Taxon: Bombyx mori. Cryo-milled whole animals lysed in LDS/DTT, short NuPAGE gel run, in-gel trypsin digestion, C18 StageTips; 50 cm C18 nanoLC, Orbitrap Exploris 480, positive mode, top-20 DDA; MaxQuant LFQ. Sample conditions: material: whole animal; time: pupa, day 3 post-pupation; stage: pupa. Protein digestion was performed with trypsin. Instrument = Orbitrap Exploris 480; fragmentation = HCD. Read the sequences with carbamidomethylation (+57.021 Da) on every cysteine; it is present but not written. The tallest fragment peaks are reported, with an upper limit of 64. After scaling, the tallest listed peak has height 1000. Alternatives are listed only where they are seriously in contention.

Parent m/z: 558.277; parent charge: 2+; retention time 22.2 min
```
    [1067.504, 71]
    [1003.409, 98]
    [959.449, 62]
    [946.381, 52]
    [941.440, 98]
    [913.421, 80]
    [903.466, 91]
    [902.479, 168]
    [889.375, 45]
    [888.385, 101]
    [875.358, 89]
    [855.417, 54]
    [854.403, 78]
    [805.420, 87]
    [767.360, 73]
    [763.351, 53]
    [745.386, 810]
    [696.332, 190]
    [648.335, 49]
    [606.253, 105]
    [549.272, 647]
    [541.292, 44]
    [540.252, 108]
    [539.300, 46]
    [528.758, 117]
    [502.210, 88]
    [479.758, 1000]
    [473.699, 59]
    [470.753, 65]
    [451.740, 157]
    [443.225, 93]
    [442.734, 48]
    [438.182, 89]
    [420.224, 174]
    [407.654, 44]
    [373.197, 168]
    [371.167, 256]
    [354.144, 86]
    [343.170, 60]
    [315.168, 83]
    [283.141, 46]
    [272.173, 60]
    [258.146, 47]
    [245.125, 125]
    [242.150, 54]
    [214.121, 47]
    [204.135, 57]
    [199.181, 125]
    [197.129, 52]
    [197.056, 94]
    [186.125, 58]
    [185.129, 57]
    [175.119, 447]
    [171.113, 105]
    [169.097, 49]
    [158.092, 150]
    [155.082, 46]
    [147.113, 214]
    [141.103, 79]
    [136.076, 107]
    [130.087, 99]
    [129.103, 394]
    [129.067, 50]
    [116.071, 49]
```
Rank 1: [Acetyl]-DGRPVEASSR
Confidence in the match: 85%
Modifications: acetylation on the N-terminus
Calculated monoisotopic mass: 1114.5367 Da
Backbone bonds with an ion: 8 of 9
Measured neutral mass: 1114.539 Da
Residues the ladder does not order: G2-R3
Ions assigned: 158.092 is y1-NH3, 175.119 is y1, 197.056 is b2-H2O, 197.129 is int PV, 245.125 is y2-NH3, 343.170 is a3, 354.144 is b3-NH3, 371.167 is b3, 373.197 is y7^2, 420.224 is y4, 442.734 is y8-NH3^2, 470.753 is y9-H2O^2, 479.758 is y9^2, 549.272 is y5, 648.335 is y6, 696.332 is b6, 745.386 is y7, 767.360 is b7, 854.403 is b8, 941.440 is b9